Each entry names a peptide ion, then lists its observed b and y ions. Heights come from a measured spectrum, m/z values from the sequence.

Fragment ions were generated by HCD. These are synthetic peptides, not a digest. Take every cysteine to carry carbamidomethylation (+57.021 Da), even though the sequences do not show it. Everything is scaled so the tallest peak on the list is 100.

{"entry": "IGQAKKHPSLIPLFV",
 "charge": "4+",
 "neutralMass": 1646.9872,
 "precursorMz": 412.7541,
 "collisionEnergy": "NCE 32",
 "masses": [118.086, 171.113, 265.155, 299.171, 354.214, 370.208, 391.908, 430.759, 474.275, 493.301, 498.303, 530.817, 587.359, 626.398, 635.885, 692.427, 763.457, 860.510, 947.542, 1060.626],
 "heights": [33, 3, 20, 9, 2, 3, 3, 1, 12, 2, 2, 57, 100, 2, 12, 5, 3, 2, 2, 4],
 "ann": ["y1", "b2", "y2", "b3", "b10 3+", "b4", "b11 3+", "b8 2+", "b9 2+", "y13 3+", "b5", "b10 2+", "b11 2+", "b6", "b12 2+", "b13 2+", "b7", "b8", "b9", "b10"]}

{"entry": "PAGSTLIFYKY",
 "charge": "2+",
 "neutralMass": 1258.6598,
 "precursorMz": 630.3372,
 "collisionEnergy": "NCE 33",
 "masses": [169.097, 182.081, 226.119, 310.176, 313.151, 414.198, 473.239, 527.282, 620.308, 640.366, 733.392, 787.435, 846.476, 947.524, 950.498, 1034.556, 1091.577, 1162.614],
 "heights": [74, 26, 42, 100, 22, 19, 45, 80, 59, 57, 24, 29, 11, 10, 11, 6, 40, 43],
 "ann": ["b2", "y1", "b3", "y2", "b4", "b5", "y3", "b6", "y4", "b7", "y5", "b8", "y6", "y7", "b9", "y8", "y9", "y10"]}

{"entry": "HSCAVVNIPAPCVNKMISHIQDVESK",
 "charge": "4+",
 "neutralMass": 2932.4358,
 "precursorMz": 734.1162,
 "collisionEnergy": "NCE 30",
 "masses": [147.113, 225.098, 234.145, 278.121, 327.655, 363.187, 384.677, 441.219, 456.166, 462.256, 478.246, 555.234, 577.283, 578.304, 628.982, 652.661, 654.303, 685.012, 705.341, 722.706, 764.893, 768.346, 814.427, 818.425, 881.430, 894.443, 942.969, 955.484, 978.483, 1027.014, 1042.516, 1049.520, 1155.600, 1286.641, 1528.779],
 "heights": [9, 6, 18, 5, 11, 2, 11, 9, 14, 12, 1, 59, 6, 2, 52, 2, 34, 26, 12, 1, 2, 100, 6, 9, 36, 8, 74, 6, 11, 74, 14, 6, 8, 6, 2],
 "ann": ["y1", "b2", "y2", "b5 2+", "b6 2+", "y3", "b7 2+", "b8 2+", "b4", "y4", "y8 2+", "b5", "y5", "y10 2+", "y16 3+", "y17 3+", "b6", "y18 3+", "y6", "y19 3+", "y13 2+", "b7", "y14 2+", "y7", "b8", "y15 2+", "y16 2+", "y8", "b9", "y18 2+", "y9", "b10", "y10", "y11", "y13"]}

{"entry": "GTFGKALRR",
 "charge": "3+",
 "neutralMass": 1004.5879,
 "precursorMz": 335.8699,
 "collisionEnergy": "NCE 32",
 "masses": [159.076, 175.119, 258.174, 322.222, 331.220, 350.732, 424.267, 444.304, 515.341, 700.458],
 "heights": [8, 49, 7, 14, 1, 100, 86, 3, 10, 3],
 "ann": ["b2", "y1", "y4 2+", "y5 2+", "y2", "y6 2+", "y7 2+", "y3", "y4", "y6"]}

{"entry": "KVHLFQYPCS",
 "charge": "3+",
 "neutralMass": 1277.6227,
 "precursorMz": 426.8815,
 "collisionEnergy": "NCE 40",
 "masses": [106.050, 228.171, 239.660, 266.081, 313.195, 363.133, 365.230, 377.224, 458.756, 478.314, 625.382, 753.441, 916.504],
 "heights": [100, 5, 3, 22, 18, 6, 26, 27, 7, 26, 21, 30, 9],
 "ann": ["y1", "b2", "b4 2+", "y2", "b5 2+", "y3", "b3", "b6 2+", "b7 2+", "b4", "b5", "b6", "b7"]}

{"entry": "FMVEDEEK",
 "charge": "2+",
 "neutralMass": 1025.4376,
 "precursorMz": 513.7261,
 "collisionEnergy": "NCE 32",
 "masses": [147.113, 276.155, 279.116, 374.672, 378.185, 405.198, 520.225, 649.268, 748.336, 879.376],
 "heights": [10, 18, 28, 1, 1, 9, 22, 34, 100, 27],
 "ann": ["y1", "y2", "b2", "y6 2+", "b3", "y3", "y4", "y5", "y6", "y7"]}